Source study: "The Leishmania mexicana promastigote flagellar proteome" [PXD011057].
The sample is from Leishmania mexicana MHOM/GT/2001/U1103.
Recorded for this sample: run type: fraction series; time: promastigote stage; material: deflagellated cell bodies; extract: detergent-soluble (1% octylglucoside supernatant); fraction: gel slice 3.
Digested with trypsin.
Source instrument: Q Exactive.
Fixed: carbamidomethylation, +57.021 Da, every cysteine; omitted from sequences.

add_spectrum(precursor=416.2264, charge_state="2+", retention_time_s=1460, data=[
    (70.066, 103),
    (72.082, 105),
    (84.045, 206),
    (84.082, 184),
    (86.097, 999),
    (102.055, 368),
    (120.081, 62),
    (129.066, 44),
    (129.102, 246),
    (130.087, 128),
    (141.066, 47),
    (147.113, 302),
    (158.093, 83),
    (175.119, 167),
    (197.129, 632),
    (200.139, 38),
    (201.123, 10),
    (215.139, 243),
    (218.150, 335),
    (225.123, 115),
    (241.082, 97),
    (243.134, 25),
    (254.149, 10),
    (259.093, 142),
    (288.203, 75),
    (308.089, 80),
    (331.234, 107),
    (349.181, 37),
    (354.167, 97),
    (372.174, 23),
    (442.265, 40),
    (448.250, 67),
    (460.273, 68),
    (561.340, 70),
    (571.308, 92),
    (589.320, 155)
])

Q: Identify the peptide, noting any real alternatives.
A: ELEELAK
Estimated probability: 0.99

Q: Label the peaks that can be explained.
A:
* 84.05 = imm E-18
* 84.08 = imm K-17
* 86.10 = imm L/I
* 102.06 = a1
* 129.10 = y1-18
* 130.09 = y1-17
* 147.11 = y1
* 200.14 = y2-18
* 201.12 = y2-17
* 215.14 = a2
* 218.15 = y2
* 225.12 = b2-18
* 241.08 = int(EE-18)
* 243.13 = b2
* 259.09 = int(EE)
* 331.23 = y3
* 354.17 = b3-18
* 372.17 = b3
* 442.27 = y4-18
* 460.27 = y4
* 571.31 = y5-18
* 589.32 = y5

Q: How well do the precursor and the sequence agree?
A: By calculation the m/z is 416.2266, which means an error of -0.4 ppm.

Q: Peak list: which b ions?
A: b2 and b3.

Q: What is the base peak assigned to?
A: For m/z 86.097, the assignment is imm L/I: the immonium ion of leucine or isoleucine.